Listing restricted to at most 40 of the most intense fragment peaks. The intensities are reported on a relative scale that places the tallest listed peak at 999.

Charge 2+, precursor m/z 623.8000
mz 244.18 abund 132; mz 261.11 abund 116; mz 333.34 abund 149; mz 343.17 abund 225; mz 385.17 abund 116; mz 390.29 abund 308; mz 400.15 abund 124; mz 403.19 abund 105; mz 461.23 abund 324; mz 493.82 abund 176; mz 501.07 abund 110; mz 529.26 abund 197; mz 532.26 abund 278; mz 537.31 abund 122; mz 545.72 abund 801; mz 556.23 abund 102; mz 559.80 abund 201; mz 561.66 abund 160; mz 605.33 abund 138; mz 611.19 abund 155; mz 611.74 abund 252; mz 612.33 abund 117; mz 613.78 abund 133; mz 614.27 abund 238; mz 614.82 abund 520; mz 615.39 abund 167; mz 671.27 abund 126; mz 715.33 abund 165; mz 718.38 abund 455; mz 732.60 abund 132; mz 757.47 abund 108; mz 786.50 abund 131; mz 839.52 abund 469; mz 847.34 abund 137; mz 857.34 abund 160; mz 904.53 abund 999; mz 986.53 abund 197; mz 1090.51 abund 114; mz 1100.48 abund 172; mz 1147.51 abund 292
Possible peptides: {"VGWGEWAAGWK": "near certain, 99%"}
PTMs: none | Formula: C61H79N15O14 | Precursor error: -6.1 ppm | Explained intensity: 59% | Cleavages seen: 9 of 10 | Protein's organism: Prymnesium parvum | Order taken from the database: G9-W10
Fragment ions:
ion	m/z
b3	343.17
y3	390.29
b4	400.15
y4	461.23
b5	529.26
y5	532.26
y9^2	545.72
prec-H2O^2	614.82
b6	715.33
y6	718.38
b7	786.50
y7	847.34
b8	857.34
y8	904.53
y9	1090.51
b10	1100.48
y10	1147.51

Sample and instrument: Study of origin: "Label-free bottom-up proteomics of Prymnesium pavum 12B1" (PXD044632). Organism: Prymnesium parvum. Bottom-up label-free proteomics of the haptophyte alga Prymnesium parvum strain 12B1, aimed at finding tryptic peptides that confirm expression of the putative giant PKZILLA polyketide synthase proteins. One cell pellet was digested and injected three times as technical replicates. Conditions of this sample: strain: 12B1; material: lyophilized cell pellet; extract: tryptic peptides (urea/SDS lysate). The peptides result from digestion with trypsin. Spectra were recorded on Orbitrap Fusion using CID fragmentation. Fragment m/z values are accurate only to about 0.5.